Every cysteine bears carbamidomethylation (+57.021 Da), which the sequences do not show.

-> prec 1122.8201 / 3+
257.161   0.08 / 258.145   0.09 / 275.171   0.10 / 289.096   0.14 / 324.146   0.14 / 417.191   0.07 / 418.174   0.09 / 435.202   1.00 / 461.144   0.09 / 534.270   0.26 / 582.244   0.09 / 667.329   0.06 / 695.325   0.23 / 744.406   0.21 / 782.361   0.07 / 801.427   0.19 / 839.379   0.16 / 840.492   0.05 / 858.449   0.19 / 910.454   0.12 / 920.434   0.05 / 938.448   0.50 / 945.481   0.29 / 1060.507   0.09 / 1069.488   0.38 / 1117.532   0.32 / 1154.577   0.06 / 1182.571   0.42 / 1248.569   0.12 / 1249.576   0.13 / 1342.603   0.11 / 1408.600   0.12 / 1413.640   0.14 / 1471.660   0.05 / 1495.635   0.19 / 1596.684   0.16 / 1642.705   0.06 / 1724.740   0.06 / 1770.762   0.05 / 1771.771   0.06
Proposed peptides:
#1 HWGSNISGVMICAGGDGATSCMGDSGGPLVCQK | 99%
Modifications: only the fixed ones; Mass error: +0.9 ppm; Explained intensity: 97%; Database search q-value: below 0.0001; Neutral mass: 3365.438 Da; Stretches of unproven order: H1-W2, G3-N5, G14-D16, G17-A18, P28-L29, Q32-K33
Fragment ions: 275.17 y2 | 435.20 y3 | 534.27 y4 | 744.41 y6 | 801.43 y7 | 858.45 y8 | 945.48 y9 | 1060.51 y10 | 1117.53 y11 | 1248.57 y12 | 1408.60 y13 | 1495.64 y14 | 1596.68 y15 | 1724.74 y17 | 324.15 b2 | 582.24 b5 | 695.33 b6 | 782.36 b7 | 839.38 b8 | 938.45 b9 | 1069.49 b10 | 1182.57 b11 | 1342.60 b12 | 1413.64 b13 | 1642.71 b16 | 1770.76 b18 | 257.16 y2-H2O | 258.15 y2-NH3 | 417.19 y3-H2O | 418.17 y3-NH3 | 920.43 b9-H2O | 667.33 a6 | 910.45 a9 | 1154.58 a11 | 289.10 int CQ | 1249.58 y12 M+1 | 1771.77 b18 M+1

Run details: Source species: Dicentrarchus labrax. Sample details: material: liver; time: 85 days of feeding. The digestion used trypsin. Acquired on Q Exactive.